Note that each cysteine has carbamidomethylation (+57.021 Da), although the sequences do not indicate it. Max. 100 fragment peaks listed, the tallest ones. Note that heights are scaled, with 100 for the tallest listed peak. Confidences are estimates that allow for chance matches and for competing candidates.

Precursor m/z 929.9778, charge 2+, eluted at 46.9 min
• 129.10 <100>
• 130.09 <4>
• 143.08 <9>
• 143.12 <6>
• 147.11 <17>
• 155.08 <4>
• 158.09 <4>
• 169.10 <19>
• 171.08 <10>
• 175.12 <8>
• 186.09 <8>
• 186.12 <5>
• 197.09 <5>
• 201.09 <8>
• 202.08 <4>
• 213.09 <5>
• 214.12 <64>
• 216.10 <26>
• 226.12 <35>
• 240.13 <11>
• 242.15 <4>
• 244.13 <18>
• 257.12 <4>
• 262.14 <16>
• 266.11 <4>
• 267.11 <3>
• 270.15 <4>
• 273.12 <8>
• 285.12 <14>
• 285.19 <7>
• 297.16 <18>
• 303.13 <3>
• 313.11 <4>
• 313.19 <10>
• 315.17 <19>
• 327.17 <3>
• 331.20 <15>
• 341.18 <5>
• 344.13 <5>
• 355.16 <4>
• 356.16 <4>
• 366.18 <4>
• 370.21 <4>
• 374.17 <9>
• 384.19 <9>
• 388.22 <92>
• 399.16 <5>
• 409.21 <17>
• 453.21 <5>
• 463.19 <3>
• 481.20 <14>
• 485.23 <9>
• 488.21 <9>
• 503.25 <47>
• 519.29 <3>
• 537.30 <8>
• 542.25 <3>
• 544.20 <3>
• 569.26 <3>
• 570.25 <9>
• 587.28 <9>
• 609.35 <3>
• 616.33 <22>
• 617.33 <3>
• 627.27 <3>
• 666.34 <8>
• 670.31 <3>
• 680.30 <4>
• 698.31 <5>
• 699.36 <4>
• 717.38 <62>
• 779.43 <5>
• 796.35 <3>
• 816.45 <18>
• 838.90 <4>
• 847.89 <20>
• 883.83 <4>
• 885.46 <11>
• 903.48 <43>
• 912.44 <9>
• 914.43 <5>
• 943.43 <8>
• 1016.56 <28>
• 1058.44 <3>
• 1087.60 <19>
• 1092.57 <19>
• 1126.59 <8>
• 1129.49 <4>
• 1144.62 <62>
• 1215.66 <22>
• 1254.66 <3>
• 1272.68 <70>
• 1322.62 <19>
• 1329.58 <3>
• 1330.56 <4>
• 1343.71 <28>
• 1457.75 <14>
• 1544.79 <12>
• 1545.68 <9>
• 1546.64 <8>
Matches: {"VNTSNAGAGALSVTIDGPSK": "almost certain, 99%"}
PTMs: none
Elemental formula: C77H131N23O30
Monoisotopic mass: 1857.9432 Da
Matched intensity: 69%
Cleavages seen: 17 of 19
Protein: Filamin-A (FLNA, P21333)
Residues: 2452-2471
Protein's organism: Homo sapiens
Explained peaks:
* 147.11 = y1
* 331.20 = y3
* 388.22 = y4
* 503.25 = y5
* 616.33 = y6
* 717.38 = y7
* 816.45 = y8
* 903.48 = y9
* 1016.56 = y10
* 1087.60 = y11
* 1144.62 = y12
* 1215.66 = y13
* 1272.68 = y14
* 1343.71 = y15
* 1457.75 = y16
* 1544.79 = y17
* 214.12 = b2
* 315.17 = b3
* 587.28 = b6
* 129.10 = y1-H2O
* 130.09 = y1-NH3
* 313.19 = y3-H2O
* 370.21 = y4-H2O
* 485.23 = y5-H2O
* 699.36 = y7-H2O
* 885.46 = y9-H2O
* 1254.66 = y14-H2O
* 197.09 = b2-NH3
* 297.16 = b3-H2O
* 384.19 = b4-H2O
* 570.25 = b6-NH3
* 627.27 = b7-NH3
* 698.31 = b8-NH3
* 186.12 = a2
* 155.08 = int. GP
* 158.09 = int. NA-CO
* 186.09 = int. NA
* 202.08 = int. SN
* 216.10 = int. NT
* 242.15 = int. GAL
* 257.12 = int. AGAG
* 273.12 = int. SNA
* 285.12 = int. NTS-H2O
* 303.13 = int. NTS
* 374.17 = int. TSNA

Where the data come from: The sample is from Homo sapiens. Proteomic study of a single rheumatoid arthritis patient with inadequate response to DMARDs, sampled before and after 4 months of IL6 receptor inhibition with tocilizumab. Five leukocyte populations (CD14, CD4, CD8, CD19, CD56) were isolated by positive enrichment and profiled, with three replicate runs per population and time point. Sample conditions: clinical group: rheumatoid arthritis; material: CD14+ monocytes; treatment: tocilizumab; time: 4 months; method: LC-MS/MS Q Exactive. The spectra were recorded with HCD fragmentation.